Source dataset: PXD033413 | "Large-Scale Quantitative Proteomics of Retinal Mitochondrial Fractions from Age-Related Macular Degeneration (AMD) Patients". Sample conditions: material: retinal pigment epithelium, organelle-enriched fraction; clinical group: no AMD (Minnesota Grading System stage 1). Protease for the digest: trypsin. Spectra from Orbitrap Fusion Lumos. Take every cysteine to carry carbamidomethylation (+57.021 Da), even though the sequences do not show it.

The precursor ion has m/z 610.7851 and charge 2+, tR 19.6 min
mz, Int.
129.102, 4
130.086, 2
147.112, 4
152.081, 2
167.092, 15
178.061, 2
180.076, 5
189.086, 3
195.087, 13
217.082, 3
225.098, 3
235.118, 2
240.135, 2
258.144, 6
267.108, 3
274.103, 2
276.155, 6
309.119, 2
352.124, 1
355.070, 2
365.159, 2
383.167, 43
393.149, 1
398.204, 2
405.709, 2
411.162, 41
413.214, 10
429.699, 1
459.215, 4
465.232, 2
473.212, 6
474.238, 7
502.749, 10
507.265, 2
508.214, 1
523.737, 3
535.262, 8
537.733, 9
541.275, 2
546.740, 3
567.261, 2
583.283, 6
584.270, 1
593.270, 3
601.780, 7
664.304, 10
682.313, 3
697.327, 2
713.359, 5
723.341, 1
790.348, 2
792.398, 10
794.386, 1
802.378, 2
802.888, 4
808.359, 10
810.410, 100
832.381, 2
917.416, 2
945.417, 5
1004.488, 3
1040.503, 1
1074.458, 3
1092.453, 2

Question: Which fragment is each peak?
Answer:
mz,ion
147.112,y1
276.155,y2
413.214,y3
541.275,y4
713.359,y6
810.410,y7
405.709,y7^2
474.238,y8^2
1004.488,y9
502.749,y9^2
217.082,b2
274.103,b3
411.162,b4
508.214,b5
808.359,b8
945.417,b9
473.212,b9^2
1074.458,b10
537.733,b10^2
129.102,y1-H2O
130.086,y1-NH3
258.144,y2-H2O
792.398,y7-H2O
465.232,y8-H2O^2
393.149,b4-H2O
790.348,b8-H2O
189.086,a2
383.167,a4
917.416,a9
601.780,precursor-H2O^2
167.092,internal GH-CO
195.087,internal GH
235.118,internal HP
267.108,internal HE
398.204,internal PTAQ
535.262,internal PTAQH
664.304,internal PTAQHE

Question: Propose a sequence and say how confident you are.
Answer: SEGHPTAQHEK
Probability correct: 99%
Could also be: nothing close

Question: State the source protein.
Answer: Very long-chain specific acyl-CoA dehydrogenase, mitochondrial (ACADVL, P49748), residues 590 to 600.

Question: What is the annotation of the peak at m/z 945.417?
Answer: m/z 945.417 is identified as b9, representing the first 9 residues (SEGHPTAQH), charge 1+.